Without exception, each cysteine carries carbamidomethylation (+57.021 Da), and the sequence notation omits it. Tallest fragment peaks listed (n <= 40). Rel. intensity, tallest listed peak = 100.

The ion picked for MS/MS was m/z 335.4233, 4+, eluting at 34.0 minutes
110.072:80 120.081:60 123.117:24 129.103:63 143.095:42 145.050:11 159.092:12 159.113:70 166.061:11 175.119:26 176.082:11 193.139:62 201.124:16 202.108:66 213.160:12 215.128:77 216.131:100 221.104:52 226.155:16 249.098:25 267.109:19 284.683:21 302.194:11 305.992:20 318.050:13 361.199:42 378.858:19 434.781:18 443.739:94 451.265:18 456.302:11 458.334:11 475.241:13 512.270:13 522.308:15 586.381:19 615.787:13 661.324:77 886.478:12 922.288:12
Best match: SVEHPKWNWR
Confidence in the match: 0.99
PTMs: none | Elemental formula: C62H87N19O15 | Theoretical neutral mass: 1337.6629 Da | Precursor mass error: +0.9 ppm | Intensity explained: 34% | Backbone bonds with an ion: 6 of 9 | Species: Homo sapiens | Precursor neutral mass: 1337.664 Da
Peak labels: 110.072 (Imm-H); 159.092 (Imm-W); 159.113 (a2); 175.119 (y1); 361.199 (y2); 443.739 (y6^2); 475.241 (y3); 512.270 (y7^2); 661.324 (y4); 886.478 (y6)

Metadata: Species of origin: Homo sapiens. Peptides were produced with trypsin as the protease. Fragmentation mode: HCD.